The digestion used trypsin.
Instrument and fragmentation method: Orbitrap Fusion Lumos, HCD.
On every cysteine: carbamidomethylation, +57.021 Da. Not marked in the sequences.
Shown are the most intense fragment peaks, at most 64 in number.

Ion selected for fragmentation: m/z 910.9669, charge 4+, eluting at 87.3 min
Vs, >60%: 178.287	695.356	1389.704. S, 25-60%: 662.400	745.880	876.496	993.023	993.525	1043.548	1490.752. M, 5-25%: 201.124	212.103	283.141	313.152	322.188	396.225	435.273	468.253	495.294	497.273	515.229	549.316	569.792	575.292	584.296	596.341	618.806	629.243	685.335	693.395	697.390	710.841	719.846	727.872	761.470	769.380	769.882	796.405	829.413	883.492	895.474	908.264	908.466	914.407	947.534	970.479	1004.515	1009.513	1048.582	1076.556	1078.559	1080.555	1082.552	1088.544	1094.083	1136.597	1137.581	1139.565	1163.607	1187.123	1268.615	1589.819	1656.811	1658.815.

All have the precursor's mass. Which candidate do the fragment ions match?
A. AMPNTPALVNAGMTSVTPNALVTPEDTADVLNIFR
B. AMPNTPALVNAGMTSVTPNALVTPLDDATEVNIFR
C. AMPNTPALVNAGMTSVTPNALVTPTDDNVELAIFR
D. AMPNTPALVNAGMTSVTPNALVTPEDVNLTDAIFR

A, i.e. AMPNTPALVNAGMTSVTPNALVTPEDTADVLNIFR. Matched b and y ion counts: 26 for A, 20 for B, 20 for C and 21 for D.

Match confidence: 0.99
What each peak is:
  201.124 internal VT
  212.103 internal PN
  283.141 internal PNA
  313.152 internal PNT
  322.188 y2
  396.225 internal PNAL
  435.273 y3
  495.294 internal PALVN
  515.229 b5
  549.316 y4
  596.341 internal PNALVT
  629.243 internal PEDTAD
  662.400 y5
  695.356 y12++
  745.880 y13++
  761.470 y6
  796.405 b8
  876.496 y7
  895.474 b9
  947.534 y8
  993.023 y18++
  993.525 y18++ 13C
  1009.513 b10
  1043.548 y19++
  1048.582 y9
  1080.555 b11
  1136.597 y21++
  1137.581 b12
  1163.607 y10
  1187.123 y22++
  1268.615 b13
  1389.704 y12
  1490.752 y13
  1589.819 y14
  1656.811 b17